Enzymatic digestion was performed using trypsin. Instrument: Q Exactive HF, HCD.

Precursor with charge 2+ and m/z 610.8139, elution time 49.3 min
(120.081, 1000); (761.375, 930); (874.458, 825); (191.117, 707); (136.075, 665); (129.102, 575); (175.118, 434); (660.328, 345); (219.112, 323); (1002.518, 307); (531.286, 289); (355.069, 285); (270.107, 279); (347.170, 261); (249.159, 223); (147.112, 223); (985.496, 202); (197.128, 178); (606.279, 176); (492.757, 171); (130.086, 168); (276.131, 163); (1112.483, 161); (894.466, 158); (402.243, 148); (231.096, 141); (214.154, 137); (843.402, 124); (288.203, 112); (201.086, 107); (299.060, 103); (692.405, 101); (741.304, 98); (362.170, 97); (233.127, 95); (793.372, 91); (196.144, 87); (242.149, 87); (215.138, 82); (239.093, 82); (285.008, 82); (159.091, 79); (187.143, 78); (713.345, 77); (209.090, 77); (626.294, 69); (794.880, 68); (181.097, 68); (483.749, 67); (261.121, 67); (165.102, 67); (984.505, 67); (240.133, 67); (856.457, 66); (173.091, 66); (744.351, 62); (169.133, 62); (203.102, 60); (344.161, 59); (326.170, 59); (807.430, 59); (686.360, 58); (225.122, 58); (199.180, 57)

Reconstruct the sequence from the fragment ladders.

Precursor m/z 610.8139, charge 2+, neutral mass 1219.613 Da.

Starting from water plus a proton (19.018), the y series reads from the C-terminus:
y1 175.118: +156.100 = R
y2 288.203: +113.085 = L/I
y3 402.243: +114.040 = N
y4 531.286: +129.043 = E
y5 660.328: +129.042 = E
y6 761.375: +101.047 = T
y7 874.458: +113.083 = L/I
y8 1002.518: +128.060 = Q
The gap from the last y ion to the whole peptide (MH+) is 218.10, which corresponds to tentatively A + F, order unknown

b ions: N-terminus first, starting mass one proton (1.007):
b2 219.112: +218.105 = tentatively A + F, order unknown
b3 347.170: +128.058 = Q

These singly charged ions give only part of the sequence: <gap 218.105>QLTEENLR. L = Leu or Ile.

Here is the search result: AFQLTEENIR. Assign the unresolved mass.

218.105 Da is AF, whose residues add up to 218.106.
Total: 1219.620 Da calculated, 1219.613 Da from the precursor.

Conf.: almost certain, 99%
Ion assignments: imm F at 120.081, y1 at 175.118, int(LT-CO) at 187.143, a2 at 191.117, int(LT-H2O) at 197.128, int(TE-CO) at 203.102, int(QL-CO) at 214.154, int(LT) at 215.138, b2 at 219.112, int(TE) at 231.096, int(QL) at 242.149, int(FQ) at 276.131, y2 at 288.203, b3 at 347.170, y3 at 402.243, y8-H2O(2+) at 492.757, y4 at 531.286, y5 at 660.328, y6-NH3 at 744.351, y6 at 761.375, y7 at 874.458, y8-H2O at 984.505, y8-NH3 at 985.496, y8 at 1002.518